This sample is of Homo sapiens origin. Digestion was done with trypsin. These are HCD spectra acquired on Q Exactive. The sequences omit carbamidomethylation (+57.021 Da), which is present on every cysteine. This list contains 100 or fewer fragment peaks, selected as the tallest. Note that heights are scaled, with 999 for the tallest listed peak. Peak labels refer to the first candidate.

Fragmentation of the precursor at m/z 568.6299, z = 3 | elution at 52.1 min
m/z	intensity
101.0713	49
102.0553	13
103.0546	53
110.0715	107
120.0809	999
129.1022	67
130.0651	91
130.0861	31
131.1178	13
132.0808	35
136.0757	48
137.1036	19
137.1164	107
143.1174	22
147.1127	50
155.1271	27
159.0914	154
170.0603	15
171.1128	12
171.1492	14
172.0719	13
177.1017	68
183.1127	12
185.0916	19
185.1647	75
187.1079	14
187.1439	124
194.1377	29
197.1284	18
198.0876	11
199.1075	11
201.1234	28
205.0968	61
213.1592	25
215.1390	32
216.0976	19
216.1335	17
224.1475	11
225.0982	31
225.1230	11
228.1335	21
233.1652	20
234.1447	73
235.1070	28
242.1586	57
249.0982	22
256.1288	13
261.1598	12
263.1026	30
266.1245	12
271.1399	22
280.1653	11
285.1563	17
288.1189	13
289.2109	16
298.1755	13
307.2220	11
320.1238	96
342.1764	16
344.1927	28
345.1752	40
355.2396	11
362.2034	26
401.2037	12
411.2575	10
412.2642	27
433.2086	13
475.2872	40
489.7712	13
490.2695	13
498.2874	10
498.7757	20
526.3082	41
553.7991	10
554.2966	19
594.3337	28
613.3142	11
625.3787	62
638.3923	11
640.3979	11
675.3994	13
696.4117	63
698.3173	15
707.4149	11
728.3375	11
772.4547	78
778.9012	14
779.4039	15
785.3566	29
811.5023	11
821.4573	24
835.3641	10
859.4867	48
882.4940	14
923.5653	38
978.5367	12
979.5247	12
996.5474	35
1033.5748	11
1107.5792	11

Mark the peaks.
101.07,immonium Q
110.07,immonium H
120.08,immonium F
129.10,y1-H2O
130.09,y1-NH3
147.11,y1
177.10,a2
183.11,int(SI-H2O)
185.09,int(SP)
198.09,int(QS-H2O)
201.12,int(SI)
205.10,b2
216.10,int(QS)
216.13,y2-H2O
225.10,int(HS)
233.17,int(FL-CO)
234.14,y2
235.11,int(DF-CO)
261.16,int(FL)
263.10,int(DF)
266.12,int(QH)
280.17,int(PSI-H2O)
298.18,int(PSI)
320.12,b3
344.19,y3-H2O
345.18,y3-NH3
362.20,y3
411.26,int(PSIL)
433.21,int(GDFL)
475.29,y4
489.77,y9-H2O++
490.27,y9-H2O++ iso1
498.78,y9++
553.80,y10-H2O++
554.30,y10-NH3++
675.40,y6
772.45,y7
778.90,y14++
779.40,y14++ iso1
859.49,y8
978.54,y9-H2O
979.52,y9-NH3
996.55,y9
1107.58,y10-NH3

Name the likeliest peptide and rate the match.
FGDFLQHSPSILQSK
Certainty: 0.99

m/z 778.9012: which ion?
It is y14++ at m/z 778.9012: the last 14 residues (GDFLQHSPSILQSK), charge 2+.

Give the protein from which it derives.
Kinesin-like protein KIF20B (KIF20B, Q96Q89), residues 1733 to 1747.

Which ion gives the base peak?
m/z 120.0809 is due to immonium F, that is, the immonium ion of phenylalanine.

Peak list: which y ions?
y1, y2, y3, y4, y6, y7, y8, y9 and y14.